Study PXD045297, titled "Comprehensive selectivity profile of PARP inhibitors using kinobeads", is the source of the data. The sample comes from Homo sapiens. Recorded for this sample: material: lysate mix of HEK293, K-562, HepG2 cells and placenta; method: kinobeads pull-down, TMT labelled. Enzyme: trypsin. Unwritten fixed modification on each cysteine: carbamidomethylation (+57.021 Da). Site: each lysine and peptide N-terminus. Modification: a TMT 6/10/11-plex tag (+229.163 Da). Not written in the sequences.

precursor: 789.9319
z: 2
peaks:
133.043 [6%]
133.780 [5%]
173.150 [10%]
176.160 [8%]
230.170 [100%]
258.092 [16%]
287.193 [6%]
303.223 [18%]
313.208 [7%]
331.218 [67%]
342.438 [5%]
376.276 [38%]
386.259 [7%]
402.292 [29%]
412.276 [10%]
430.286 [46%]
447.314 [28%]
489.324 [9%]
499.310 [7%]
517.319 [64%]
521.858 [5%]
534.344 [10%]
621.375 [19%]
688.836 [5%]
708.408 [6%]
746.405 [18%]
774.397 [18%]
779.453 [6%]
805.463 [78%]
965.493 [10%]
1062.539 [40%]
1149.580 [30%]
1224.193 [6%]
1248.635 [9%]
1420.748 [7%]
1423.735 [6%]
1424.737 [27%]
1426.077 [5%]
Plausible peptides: {"TVSPCPSSSAK": "99%"}
Modified residues: only the fixed ones
Chemical formula: C61[13C]8H117N15[15N]2O22S
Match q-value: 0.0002
Source protein: Tyrosine-protein kinase Yes (YES1, P07947)
Position in protein: 38-48
Neutral mass: 1577.849 Da
Matched peaks:
y1+: 376.28
y2+: 447.31
y3+: 534.34
y4+: 621.38
y5+: 708.41
y6+: 805.46
y7+: 965.49
y8+: 1062.54
y9+: 1149.58
y10+: 1248.64
b1+: 331.22
b2+: 430.29
b3+: 517.32
b5+: 774.40
b2-H2O+: 412.28
b3-H2O+: 499.31
a1+: 303.22
a2+: 402.29
a3+: 489.32
a5+: 746.41
internal PC: 258.09
imm. C(cam): 133.04
cleaved tag: 230.17